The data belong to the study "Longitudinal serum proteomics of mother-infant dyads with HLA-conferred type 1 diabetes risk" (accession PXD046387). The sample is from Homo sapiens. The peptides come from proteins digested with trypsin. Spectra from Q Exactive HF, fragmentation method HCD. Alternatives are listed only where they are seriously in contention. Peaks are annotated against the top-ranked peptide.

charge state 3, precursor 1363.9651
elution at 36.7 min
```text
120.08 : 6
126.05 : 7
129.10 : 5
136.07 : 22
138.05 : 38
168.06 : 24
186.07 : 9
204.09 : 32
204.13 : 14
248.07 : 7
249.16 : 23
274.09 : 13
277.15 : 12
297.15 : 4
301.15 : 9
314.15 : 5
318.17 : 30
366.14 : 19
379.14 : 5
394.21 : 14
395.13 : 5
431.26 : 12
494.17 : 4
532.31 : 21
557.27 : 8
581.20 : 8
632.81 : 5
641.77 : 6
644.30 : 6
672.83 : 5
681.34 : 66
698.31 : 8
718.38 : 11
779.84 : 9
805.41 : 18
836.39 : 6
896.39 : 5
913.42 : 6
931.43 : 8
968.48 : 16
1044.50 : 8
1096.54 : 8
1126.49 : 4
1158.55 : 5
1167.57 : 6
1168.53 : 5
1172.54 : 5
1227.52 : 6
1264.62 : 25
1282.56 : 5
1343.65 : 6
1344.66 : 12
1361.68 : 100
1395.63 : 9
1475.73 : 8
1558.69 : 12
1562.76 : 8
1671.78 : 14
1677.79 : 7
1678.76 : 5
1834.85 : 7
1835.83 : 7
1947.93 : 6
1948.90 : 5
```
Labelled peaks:
204.13 y2 +GK
318.17 y3 +N
431.26 y4 +I
532.31 y5 +T
718.38 y6 +W
805.41 y7 +S
968.48 y8 +Y
1096.54 y9 +Q
1167.57 y10 +A
1264.62 y11 +P
632.81 y11^2
1361.68 y12 +P
681.34 y12^2
1475.73 y13 +N
1562.76 y14 +S
1677.79 y15 +D
277.15 b2 +IY
1172.54 b9
1558.69 b13
779.84 b13^2
1671.78 b14 +L
836.39 b14^2
1834.85 b15 +Y
1947.93 b16 +L
129.10 y1-18
301.15 y3-17
394.21 y7-18^2
1343.65 y12-18
1344.66 y12-17
672.83 y12-17^2
249.16 a2
248.07 int. SC[Carbamidomethyl]
297.15 int. PAQ
379.14 int. C[Carbamidomethyl]FA
395.13 int. SC[Carbamidomethyl]F
494.17 int. C[Carbamidomethyl]FAD
557.27 int. PPAQY
644.30 int. PPAQYS
120.08 imm(F)
136.07 imm(Y)
Putative peptide: IYPSFTYYHSGQNLYLSC[Carbamidomethyl]FADSNPPAQYSWTINGK - very strong, 99%
Modified residues: carbamidomethylation on C18; Chemical formula: C189H261N45O56S; Monoisotopic mass: 4088.8680 Da; Share of listed intensity explained: 70%; Bonds covered: 20 of 34; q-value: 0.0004; Observed mass: 4088.873 Da; Stretches of unproven order: I1-Y2, P3-H9, S10-N13, S17-A20, G34-K35